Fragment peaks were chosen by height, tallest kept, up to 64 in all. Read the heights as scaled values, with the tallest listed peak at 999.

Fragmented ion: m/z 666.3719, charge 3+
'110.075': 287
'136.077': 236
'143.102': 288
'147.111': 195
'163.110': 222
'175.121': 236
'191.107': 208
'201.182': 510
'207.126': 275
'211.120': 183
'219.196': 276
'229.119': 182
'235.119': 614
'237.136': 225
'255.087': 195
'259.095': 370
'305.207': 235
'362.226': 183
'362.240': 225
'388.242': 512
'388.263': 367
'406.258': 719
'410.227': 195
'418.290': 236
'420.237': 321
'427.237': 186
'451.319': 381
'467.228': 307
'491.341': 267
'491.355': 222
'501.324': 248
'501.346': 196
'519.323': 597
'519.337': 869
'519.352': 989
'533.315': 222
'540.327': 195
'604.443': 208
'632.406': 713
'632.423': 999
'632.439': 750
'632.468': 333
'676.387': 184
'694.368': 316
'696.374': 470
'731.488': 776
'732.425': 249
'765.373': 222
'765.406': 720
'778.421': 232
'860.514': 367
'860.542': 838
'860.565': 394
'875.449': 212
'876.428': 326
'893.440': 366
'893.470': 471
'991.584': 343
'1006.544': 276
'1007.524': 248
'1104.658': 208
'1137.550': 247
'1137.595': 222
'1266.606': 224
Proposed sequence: (+304.21)-TLIVEMLQAARPHVD, probability 0.99
PTMs: an iTRAQ 8-plex tag on the N-terminus
Molecular formula: C81[13C]7H149N24[15N]O25S
Theoretical neutral mass: 1996.1082 Da
Backbone bonds with an ion: 10 of 14
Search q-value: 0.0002
Neutral mass: 1996.094 Da
Order not shown by the fragments: A10-R11, P12-D15
What each peak is: 467.228 is y4; 694.368 is y6; 765.406 is y7; 893.470 is y8; 1006.544 is y9; 1137.595 is y10; 1266.606 is y11; 406.258 is b1; 519.337 is b2; 632.423 is b3; 731.488 is b4; 860.542 is b5; 991.584 is b6; 1104.658 is b7; 875.449 is y8-H2O; 876.428 is y8-NH3; 501.324 is b2-H2O; 491.355 is a2; 604.443 is a3

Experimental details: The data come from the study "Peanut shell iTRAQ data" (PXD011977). The origin of the sample is Arachis hypogaea. Conditions of this sample: run type: fraction series; material: shell; extract: high-pH reversed-phase peptide fraction; itraq channels: mixed treatment conditions. Digestion: trypsin. Spectrometer: TripleTOF 5600.